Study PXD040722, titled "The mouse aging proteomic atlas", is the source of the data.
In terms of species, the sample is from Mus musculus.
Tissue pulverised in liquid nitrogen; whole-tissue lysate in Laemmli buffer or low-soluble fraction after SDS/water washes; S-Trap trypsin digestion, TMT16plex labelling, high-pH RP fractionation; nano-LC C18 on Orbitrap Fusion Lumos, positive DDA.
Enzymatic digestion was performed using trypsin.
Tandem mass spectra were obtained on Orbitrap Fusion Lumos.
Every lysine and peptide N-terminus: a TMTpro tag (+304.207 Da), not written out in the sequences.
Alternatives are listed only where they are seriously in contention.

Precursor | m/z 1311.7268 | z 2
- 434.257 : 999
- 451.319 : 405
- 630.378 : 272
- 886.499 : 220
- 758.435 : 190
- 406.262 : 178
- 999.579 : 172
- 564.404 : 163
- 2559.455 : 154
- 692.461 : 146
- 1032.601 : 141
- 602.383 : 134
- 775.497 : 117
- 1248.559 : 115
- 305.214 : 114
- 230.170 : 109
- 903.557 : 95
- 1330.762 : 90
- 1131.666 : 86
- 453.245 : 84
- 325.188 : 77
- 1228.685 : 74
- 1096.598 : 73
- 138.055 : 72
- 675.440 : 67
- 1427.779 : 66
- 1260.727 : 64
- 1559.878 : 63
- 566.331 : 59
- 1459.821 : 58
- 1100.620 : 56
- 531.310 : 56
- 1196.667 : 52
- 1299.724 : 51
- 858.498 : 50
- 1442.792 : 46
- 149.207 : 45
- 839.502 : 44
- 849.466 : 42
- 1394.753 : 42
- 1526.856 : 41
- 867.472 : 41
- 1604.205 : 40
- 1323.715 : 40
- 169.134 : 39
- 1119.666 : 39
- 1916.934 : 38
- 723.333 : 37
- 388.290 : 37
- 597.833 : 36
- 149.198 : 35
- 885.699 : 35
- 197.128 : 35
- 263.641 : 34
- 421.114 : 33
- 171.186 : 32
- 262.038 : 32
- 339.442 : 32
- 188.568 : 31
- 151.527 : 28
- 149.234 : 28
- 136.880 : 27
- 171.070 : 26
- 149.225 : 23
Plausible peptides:
1) EPVQQLTQAQVEQM[+15.9949]QLK, 99%
Modifications: oxidation on M14; Monoisotopic mass: 2621.4344 Da; Precursor mass error: +1.8 ppm; Intensity explained: 76%; Taxon: Mus musculus; Order not shown by the fragments: E12-Q13
Assignments:
- 434.257 : 999 "b1"
- 451.319 : 405 "y1"
- 630.378 : 272 "b3"
- 886.499 : 220 "b5"
- 758.435 : 190 "b4"
- 406.262 : 178 "a1"
- 999.579 : 172 "b6"
- 564.404 : 163 "y2"
- 2559.455 : 154 "n/a"
- 692.461 : 146 "y3"
- 1032.601 : 141 "y6-CH4SO"
- 602.383 : 134 "a3"
- 775.497 : 117 "y4-CH4SO"
- 1248.559 : 115 "n/a"
- 305.214 : 114 "tag ion"
- 230.170 : 109 "n/a"
- 903.557 : 95 "y5-CH4SO"
- 1330.762 : 90 "y9-CH4SO"
- 1131.666 : 86 "y7-CH4SO"
- 453.245 : 84 "int. PVQQ"
- 325.188 : 77 "int. PVQ"
- 1228.685 : 74 "b8"
- 1096.598 : 73 "y6"
- 138.055 : 72 "n/a"
- 675.440 : 67 "y3-NH3"
- 1427.779 : 66 "b10"
- 1260.727 : 64 "n/a"
- 1559.878 : 63 "y11-CH4SO"
- 566.331 : 59 "int. PVQQL"
- 1459.821 : 58 "n/a"
- 1100.620 : 56 "b7"
- 531.310 : 56 "b2"
- 1196.667 : 52 "n/a"
- 1299.724 : 51 "b9"
- 858.498 : 50 "a5"
- 1442.792 : 46 "n/a"
- 149.207 : 45 "n/a"
- 839.502 : 44 "y4"
- 849.466 : 42 "n/a"
- 1394.753 : 42 "y9"
- 1526.856 : 41 "b11"
- 867.472 : 41 "n/a"
- 1604.205 : 40 "n/a"
- 1323.715 : 40 "y8"
- 169.134 : 39 "int. PV-CO"
- 1119.666 : 39 "n/a"
- 1916.934 : 38 "n/a"
- 723.333 : 37 "n/a"
- 388.290 : 37 "n/a"
- 597.833 : 36 "n/a"
- 149.198 : 35 "n/a"
- 885.699 : 35 "n/a"
- 197.128 : 35 "int. PV"
- 263.641 : 34 "n/a"
- 421.114 : 33 "n/a"
- 171.186 : 32 "n/a"
- 262.038 : 32 "n/a"
- 339.442 : 32 "n/a"
- 188.568 : 31 "n/a"
- 151.527 : 28 "n/a"
- 149.234 : 28 "n/a"
- 136.880 : 27 "n/a"
- 171.070 : 26 "n/a"
- 149.225 : 23 "n/a"